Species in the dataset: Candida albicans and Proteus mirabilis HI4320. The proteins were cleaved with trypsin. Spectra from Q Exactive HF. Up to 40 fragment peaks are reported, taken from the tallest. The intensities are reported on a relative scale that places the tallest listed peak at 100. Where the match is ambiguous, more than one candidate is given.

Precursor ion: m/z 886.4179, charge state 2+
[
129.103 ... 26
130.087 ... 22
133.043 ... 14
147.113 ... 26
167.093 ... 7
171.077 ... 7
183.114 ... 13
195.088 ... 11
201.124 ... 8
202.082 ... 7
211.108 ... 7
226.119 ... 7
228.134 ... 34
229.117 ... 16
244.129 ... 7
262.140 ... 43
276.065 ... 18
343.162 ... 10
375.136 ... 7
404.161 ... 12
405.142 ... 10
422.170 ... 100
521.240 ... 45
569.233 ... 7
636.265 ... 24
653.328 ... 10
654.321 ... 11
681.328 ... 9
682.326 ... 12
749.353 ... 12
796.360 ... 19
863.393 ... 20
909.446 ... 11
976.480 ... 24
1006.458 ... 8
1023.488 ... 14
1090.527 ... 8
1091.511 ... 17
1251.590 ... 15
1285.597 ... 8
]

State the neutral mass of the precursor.
Result 1770.821 Da; calc: (m/z − 1.00728) × 2.

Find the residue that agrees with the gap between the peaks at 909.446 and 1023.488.
The difference is 114.042, which corresponds to asparagine (N), residue mass 114.043.

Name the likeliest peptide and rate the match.
INSTAGHN(deam)LNLDVC(cam)DK (0.95)

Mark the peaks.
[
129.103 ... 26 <y1-H2O>
130.087 ... 22 <y1-NH3>
133.043 ... 14 <imm. C(cam)>
147.113 ... 26 <y1>
167.093 ... 7 <internal GH-CO>
171.077 ... 7 <none>
183.114 ... 13 <none>
195.088 ... 11 <internal GH>
201.124 ... 8 <internal N(deam)L-CO>
202.082 ... 7 <internal NS>
211.108 ... 7 <b2-NH3>
226.119 ... 7 <none>
228.134 ... 34 <b2>
229.117 ... 16 <internal N(deam)L>
244.129 ... 7 <y2-H2O>
262.140 ... 43 <y2>
276.065 ... 18 <internal C(cam)D>
343.162 ... 10 <internal N(deam)LN>
375.136 ... 7 <internal DVC(cam)>
404.161 ... 12 <y3-H2O>
405.142 ... 10 <y3-NH3>
422.170 ... 100 <y3>
521.240 ... 45 <y4>
569.233 ... 7 <none>
636.265 ... 24 <y5>
653.328 ... 10 <none>
654.321 ... 11 <none>
681.328 ... 9 <b7>
682.326 ... 12 <none>
749.353 ... 12 <y6>
796.360 ... 19 <b8>
863.393 ... 20 <y7>
909.446 ... 11 <b9>
976.480 ... 24 <y8>
1006.458 ... 8 <b10-NH3>
1023.488 ... 14 <b10>
1090.527 ... 8 <none>
1091.511 ... 17 <y9>
1251.590 ... 15 <b12>
1285.597 ... 8 <y11>
]